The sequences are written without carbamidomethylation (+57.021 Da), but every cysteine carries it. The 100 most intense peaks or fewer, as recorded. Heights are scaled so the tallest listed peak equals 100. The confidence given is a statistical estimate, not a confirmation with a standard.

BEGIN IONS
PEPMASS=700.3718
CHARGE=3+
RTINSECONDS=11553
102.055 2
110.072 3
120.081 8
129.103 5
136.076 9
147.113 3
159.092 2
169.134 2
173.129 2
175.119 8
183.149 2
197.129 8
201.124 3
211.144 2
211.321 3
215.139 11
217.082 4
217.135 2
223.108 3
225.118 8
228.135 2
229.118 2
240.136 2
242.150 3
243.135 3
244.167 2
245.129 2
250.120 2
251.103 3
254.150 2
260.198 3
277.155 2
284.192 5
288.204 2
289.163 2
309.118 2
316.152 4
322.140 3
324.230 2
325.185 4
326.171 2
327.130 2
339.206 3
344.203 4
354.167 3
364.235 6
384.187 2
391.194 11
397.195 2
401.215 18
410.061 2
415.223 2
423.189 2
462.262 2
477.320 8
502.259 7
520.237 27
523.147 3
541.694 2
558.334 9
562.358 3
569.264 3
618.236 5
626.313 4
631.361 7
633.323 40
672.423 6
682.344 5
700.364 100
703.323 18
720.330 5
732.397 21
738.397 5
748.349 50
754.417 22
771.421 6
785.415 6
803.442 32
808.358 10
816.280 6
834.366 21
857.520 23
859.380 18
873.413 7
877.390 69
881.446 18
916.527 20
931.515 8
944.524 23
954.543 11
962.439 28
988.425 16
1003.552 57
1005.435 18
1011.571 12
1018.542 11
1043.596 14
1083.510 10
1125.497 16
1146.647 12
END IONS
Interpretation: LIHLPSLTVYQNW(diox)PTER 35%
Observed mass: 2098.094 Da
Assignments:
mz,ion
102.055,immonium E
110.072,immonium H
136.076,immonium Y
159.092,immonium W
175.119,y1
364.235,b3
477.320,b4
502.259,y4
720.330,y5
834.366,y6
857.520,b8-H2O
962.439,y7
1125.497,y8

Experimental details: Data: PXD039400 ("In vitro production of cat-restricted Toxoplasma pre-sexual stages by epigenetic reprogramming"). The study's record names Homo sapiens and Toxoplasma gondii RH. Sample conditions: strain: RH AP2XII-1 mAID / AP2XI-2 mAID; material: infected human foreskin fibroblast cells; genotype: AP2XII-1 and AP2XI-2 conditional double knockdown (auxin-inducible degron); treatment: indole-3-acetic acid (AP2 depletion); time: 48 h; medium: DMEM with 10% fetal bovine serum. The digestion used trypsin. The mass spectrometer used for acquisition was Q Exactive HF.